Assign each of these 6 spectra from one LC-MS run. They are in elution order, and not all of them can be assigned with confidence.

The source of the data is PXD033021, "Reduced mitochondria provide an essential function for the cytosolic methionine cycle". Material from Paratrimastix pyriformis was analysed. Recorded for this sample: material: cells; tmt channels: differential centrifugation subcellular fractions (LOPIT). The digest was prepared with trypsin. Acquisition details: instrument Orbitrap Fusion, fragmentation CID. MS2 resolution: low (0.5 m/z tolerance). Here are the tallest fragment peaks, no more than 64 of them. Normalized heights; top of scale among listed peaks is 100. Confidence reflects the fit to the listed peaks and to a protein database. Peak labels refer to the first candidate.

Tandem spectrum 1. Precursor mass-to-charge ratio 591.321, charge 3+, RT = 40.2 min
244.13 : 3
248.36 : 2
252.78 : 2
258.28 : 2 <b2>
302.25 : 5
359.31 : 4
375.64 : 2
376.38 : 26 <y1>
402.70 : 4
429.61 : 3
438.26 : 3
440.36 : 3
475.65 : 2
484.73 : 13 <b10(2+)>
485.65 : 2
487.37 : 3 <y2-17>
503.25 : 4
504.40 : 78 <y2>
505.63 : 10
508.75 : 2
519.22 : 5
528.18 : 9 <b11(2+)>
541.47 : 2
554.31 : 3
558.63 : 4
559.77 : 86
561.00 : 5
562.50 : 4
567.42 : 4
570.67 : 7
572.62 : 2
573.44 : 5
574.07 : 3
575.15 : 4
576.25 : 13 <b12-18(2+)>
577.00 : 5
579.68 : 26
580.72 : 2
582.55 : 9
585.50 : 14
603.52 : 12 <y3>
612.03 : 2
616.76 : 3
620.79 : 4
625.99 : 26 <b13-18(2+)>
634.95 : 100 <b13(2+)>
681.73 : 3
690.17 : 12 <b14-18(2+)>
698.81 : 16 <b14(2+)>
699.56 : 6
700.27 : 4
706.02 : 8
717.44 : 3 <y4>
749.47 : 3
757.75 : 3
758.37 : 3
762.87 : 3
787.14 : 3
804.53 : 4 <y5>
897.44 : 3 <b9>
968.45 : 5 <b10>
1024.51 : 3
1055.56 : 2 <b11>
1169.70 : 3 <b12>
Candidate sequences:
- RTPGGPTTEASNVQK[+229.1629] - firm
Formula: C71[13C]4H127N22[15N]O26; Calculated mass: 1770.9427 Da; Share of listed intensity explained: 53%; From protein: Phosphate transport (Pho88) (PAPYR_6859, A0ABQ8UEA4); Species: Paratrimastix pyriformis

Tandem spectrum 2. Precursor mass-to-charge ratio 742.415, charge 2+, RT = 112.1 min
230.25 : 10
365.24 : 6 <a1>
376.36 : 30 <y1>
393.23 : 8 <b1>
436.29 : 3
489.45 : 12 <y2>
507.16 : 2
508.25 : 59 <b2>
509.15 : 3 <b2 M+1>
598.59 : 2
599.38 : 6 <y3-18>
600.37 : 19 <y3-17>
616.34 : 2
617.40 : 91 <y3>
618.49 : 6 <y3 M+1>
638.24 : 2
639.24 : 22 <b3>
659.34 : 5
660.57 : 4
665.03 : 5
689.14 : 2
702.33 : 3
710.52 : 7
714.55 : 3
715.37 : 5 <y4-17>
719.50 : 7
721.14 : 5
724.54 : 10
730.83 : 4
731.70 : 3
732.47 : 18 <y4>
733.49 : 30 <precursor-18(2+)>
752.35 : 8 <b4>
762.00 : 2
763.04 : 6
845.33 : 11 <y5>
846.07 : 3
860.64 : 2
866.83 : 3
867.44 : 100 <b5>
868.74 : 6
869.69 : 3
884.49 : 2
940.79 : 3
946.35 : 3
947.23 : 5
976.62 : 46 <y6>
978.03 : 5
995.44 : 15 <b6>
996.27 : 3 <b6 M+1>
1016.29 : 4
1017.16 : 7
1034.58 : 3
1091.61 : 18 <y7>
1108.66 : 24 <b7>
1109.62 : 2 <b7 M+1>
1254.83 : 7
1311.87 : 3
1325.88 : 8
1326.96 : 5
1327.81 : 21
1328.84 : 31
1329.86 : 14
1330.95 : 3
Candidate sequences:
- [+229.1629]-YDMLN[+0.9840]QIK[+229.1629] - firm
Formula: C61[13C]8H112N12[15N]2O19S; Calculated mass: 1482.8158 Da; Share of listed intensity explained: 71%; From protein: Pyruvate:ferredoxin oxidoreductase (PAPYR_12211, A0ABQ8U3W5); Species: Paratrimastix pyriformis

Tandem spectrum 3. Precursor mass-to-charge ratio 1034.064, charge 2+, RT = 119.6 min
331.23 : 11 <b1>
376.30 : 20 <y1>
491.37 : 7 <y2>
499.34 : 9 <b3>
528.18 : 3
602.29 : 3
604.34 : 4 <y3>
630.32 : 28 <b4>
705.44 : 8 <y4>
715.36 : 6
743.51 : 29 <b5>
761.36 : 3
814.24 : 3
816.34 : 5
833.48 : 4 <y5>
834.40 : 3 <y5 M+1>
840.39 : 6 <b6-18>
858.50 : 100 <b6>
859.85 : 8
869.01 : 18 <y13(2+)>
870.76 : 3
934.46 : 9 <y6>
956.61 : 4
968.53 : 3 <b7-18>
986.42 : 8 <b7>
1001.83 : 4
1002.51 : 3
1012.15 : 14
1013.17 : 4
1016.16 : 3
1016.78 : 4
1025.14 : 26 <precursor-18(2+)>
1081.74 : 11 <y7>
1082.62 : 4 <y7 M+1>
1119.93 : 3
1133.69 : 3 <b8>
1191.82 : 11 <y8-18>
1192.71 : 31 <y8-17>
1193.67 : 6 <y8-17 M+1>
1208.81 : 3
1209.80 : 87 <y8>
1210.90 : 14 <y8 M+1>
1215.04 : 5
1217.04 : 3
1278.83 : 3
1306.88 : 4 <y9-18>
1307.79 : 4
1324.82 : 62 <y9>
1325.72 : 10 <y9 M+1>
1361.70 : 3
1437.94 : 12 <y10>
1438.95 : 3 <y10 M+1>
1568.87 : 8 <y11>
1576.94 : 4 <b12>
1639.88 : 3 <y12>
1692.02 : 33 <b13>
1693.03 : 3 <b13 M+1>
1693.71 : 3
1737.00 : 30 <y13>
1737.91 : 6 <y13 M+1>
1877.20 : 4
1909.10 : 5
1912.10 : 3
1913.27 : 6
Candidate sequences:
- [+229.1629]-TPAMIN[+0.9840]QFTQTLDK[+229.1629] - good
Formula: C86[13C]8H153N19[15N]2O28S; Calculated mass: 2066.1124 Da; Share of listed intensity explained: 85%; From protein: 60S ribosomal protein L7a (PAPYR_7921, Q3SAE0); Species: Paratrimastix pyriformis

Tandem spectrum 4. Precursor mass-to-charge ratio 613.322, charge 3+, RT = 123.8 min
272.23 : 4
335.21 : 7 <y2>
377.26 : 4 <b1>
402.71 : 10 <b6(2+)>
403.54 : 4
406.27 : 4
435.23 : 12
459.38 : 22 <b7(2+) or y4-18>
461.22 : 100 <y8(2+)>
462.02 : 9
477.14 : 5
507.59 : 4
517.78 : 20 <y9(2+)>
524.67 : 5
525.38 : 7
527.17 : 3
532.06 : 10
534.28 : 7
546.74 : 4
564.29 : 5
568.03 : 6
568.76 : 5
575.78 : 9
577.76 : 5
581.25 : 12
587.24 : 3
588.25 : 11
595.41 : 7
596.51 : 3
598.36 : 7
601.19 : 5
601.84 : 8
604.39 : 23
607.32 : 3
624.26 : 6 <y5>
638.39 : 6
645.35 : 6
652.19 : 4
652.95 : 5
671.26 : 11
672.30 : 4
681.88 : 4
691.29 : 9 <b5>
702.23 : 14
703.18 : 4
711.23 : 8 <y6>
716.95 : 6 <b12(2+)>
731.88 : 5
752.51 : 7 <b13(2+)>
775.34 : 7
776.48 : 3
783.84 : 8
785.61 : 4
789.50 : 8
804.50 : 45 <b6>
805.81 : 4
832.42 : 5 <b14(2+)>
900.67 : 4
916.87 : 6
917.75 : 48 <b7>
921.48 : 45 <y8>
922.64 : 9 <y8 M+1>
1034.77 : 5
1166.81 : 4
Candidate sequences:
- [+229.1629]-FGAN[+0.9840]AILPISM[+15.9949]AAC[+57.0215]R - fair

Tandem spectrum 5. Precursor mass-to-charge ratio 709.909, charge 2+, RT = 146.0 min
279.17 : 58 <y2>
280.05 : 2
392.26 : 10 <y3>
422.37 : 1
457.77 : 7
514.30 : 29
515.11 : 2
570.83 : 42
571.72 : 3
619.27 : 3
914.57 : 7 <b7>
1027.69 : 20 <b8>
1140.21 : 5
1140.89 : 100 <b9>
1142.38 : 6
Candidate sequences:
- [+229.1629]-LQVDSAAIIPY - good
Formula: C63[13C]4H108N13[15N]O19; Calculated mass: 1417.8020 Da; Share of listed intensity explained: 66%; From protein: Clathrin heavy chain (PAPYR_10260, A0ABQ8U846); Species: Paratrimastix pyriformis

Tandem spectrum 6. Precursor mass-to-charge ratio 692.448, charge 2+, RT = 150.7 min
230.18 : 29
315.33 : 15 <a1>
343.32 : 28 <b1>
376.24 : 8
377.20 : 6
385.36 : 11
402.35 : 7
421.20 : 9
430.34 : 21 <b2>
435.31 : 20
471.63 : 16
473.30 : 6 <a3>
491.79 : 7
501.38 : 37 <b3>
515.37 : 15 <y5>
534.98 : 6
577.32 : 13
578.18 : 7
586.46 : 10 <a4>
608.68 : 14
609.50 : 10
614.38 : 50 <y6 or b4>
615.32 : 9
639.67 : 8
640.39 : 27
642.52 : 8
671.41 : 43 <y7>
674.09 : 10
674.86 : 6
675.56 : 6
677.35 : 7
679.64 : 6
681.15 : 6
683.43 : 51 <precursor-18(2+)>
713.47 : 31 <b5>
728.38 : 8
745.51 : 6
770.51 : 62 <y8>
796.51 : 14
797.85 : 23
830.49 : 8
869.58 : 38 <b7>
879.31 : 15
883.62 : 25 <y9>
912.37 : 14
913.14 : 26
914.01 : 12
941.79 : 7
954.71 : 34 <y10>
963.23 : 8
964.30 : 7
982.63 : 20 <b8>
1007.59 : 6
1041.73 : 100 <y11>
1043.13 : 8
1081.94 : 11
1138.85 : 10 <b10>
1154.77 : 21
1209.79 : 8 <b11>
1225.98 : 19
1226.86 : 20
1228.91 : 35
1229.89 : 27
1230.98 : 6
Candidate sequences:
- [+229.1629]-LSALVGVLVGAR - firm
Formula: C60[13C]4H115N16[15N]O16; Calculated mass: 1382.8812 Da; Share of listed intensity explained: 52%; From protein: Nucleolar protein 56 (PAPYR_10545, A0ABQ8UBD6); Species: Paratrimastix pyriformis